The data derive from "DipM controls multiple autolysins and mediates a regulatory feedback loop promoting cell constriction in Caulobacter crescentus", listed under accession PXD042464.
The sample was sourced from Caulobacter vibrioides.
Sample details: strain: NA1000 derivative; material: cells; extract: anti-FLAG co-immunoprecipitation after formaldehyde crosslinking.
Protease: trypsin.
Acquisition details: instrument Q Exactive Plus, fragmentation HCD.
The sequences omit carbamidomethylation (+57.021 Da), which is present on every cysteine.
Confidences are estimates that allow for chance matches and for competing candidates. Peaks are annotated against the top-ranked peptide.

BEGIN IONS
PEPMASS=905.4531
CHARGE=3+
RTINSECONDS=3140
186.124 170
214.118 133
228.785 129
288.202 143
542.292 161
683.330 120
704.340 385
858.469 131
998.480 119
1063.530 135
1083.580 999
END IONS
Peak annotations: 288.202 (y2); 858.469 (y7); 1083.580 (y9); 542.292 (y9++)
Leading candidate: LLM(+15.99)ATSGMQPTQENLPQIEQEALR 0.30; or LLMATSGM(+15.99)QPTQENLPQIEQEALR 0.25
Neutral mass: 2713.337 Da